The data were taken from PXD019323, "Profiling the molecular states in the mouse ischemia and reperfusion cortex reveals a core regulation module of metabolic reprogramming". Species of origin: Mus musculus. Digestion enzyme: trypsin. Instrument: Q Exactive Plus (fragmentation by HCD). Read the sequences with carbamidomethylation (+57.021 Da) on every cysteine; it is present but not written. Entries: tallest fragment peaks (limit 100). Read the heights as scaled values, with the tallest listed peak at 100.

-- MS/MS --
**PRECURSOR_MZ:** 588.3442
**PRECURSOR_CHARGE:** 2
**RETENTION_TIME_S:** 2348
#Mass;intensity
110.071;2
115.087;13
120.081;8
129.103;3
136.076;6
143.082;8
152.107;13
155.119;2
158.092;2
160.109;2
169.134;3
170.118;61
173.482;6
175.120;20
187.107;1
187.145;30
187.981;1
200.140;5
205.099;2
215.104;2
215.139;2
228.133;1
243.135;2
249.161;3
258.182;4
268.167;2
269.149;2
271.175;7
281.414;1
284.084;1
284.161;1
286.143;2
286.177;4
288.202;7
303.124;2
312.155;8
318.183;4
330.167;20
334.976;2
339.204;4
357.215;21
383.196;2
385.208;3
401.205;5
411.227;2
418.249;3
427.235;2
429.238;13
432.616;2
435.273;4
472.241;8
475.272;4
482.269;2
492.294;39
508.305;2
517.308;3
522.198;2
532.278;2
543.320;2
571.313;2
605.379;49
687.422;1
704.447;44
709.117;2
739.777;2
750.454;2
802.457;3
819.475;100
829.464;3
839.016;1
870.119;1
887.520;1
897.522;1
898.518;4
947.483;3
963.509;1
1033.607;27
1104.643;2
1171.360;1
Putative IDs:
1) AAK[+86.0368]DVLGFLR: 0.90
Modifications: hydroxyisobutyrylation on K3
Theoretical neutral mass: 1174.6710 Da
Error: +2.4 ppm
Backbone bonds with an ion: 9 of 9
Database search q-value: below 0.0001
Observed mass: 1174.674 Da
Residues the ladder does not order: none
Ions assigned:
115.087 a2
120.081 Imm-F
143.082 b2
158.092 y1-NH3
175.120 y1
187.107 int DV-CO
205.099 int GF
215.104 int DV
258.182 int AK[+86.0368]-CO
271.175 y2-NH3
286.177 int AK[+86.0368]
288.202 y2
318.183 int LGF
330.167 int K[+86.0368]D
339.204 b3-H2O
357.215 b3
385.208 int DVLG
401.205 int AK[+86.0368]D
418.249 y3-NH3
429.238 int K[+86.0368]DV
435.273 y3
472.241 b4
475.272 y4-NH3
492.294 y4
508.305 y8-H2O(2+)
517.308 y8(2+)
571.313 b5
605.379 y5
687.422 y6-NH3
704.447 y6
819.475 y7
1033.607 y8
1104.643 y9